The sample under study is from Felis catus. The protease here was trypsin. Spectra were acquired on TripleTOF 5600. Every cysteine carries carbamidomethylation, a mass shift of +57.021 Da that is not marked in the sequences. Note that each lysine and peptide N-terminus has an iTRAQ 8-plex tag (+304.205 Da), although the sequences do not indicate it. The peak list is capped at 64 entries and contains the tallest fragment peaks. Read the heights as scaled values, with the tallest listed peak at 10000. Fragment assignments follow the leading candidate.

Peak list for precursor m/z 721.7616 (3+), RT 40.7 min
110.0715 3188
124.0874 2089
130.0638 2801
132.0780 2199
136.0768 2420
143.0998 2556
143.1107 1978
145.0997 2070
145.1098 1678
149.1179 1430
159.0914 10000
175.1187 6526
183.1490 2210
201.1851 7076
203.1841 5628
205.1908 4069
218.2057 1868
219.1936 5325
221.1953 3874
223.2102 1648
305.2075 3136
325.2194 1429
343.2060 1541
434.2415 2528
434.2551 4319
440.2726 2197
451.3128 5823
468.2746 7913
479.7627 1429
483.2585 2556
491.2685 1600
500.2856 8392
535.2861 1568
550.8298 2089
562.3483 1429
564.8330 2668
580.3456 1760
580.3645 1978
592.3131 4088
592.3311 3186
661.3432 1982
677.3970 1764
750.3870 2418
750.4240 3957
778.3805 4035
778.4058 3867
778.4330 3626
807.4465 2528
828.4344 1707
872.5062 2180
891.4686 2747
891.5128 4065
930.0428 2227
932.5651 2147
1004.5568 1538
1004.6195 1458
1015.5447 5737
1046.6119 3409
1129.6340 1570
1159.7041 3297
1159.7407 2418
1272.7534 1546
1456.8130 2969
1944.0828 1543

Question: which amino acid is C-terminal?
R, arginine.

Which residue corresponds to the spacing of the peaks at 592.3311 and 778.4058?
Spacing 186.0747 -> tryptophan (W), residue mass 186.0793.

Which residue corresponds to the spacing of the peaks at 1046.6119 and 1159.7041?
Difference 113.0922, in line with leucine or isoleucine (L/I) (residue mass 113.0841).

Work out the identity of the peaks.
| m/z | ion |
|---|---|
| 175.12 | y1 |
| 500.29 | y4 |
| 932.57 | y5 |
| 1046.61 | y6 |
| 1159.70 | y7 |
| 580.36 | y7++ |
| 434.26 | b1 |
| 592.33 | b3 |
| 778.41 | b4 |
| 1004.56 | b6 |
| 483.26 | y4-NH3 |
| 872.51 | b10-NH3++ |
| 159.09 | imm(W) |

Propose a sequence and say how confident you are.
* ETGWLLLNKPLDR: 99%